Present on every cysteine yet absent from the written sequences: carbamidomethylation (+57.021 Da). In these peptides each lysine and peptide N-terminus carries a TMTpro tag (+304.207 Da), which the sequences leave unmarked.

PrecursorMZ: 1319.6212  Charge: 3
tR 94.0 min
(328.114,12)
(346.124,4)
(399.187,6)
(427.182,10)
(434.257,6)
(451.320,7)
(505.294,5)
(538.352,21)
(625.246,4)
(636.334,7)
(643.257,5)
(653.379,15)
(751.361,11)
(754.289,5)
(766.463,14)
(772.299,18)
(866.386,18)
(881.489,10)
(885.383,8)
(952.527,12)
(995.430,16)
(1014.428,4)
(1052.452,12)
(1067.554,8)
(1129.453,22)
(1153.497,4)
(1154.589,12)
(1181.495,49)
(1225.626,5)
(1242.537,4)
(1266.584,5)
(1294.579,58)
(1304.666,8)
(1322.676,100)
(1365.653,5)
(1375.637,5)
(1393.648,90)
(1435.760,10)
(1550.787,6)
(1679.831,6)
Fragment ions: internal PDD (328.114); internal SEE (346.124); internal VPDD (427.182); b1 (434.257); y1 (451.320); b2 (505.294); y2 (538.352); b3 (636.334); internal PDDVSE (643.257); y3 (653.379); b4 (751.361); y4 (766.463); b5 (866.386); y5 (881.489); y6 (952.527); b6 (995.430); b7 (1052.452); y7 (1067.554); a8 (1153.497); y8 (1154.589); b8 (1181.495); y9 (1225.626); a9 (1266.584); b9 (1294.579); y10-H2O (1304.666); y10 (1322.676); a10 (1365.653); b10-H2O (1375.637); b10 (1393.648); y11 (1435.760); y12 (1550.787); y13 (1679.831)
ID: EAMDDEGELVPDDVSEEIEDLPASDADLDSK
Probability: 99%
Mass error: +0.7 ppm
Explained intensity: 89%
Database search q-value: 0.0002

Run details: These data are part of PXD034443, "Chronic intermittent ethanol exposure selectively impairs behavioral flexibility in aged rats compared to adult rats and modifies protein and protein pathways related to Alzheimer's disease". The sample was sourced from Rattus norvegicus. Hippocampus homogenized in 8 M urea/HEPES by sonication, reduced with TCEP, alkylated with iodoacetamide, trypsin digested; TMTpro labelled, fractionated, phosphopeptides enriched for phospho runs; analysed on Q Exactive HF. Conditions of this sample: material: hippocampus; time: young adult (8 weeks old at start); tmt mix: ethanol gavage and water gavage rats; fraction: 22. The proteins underwent trypsin digestion. Measured on Q Exactive HF.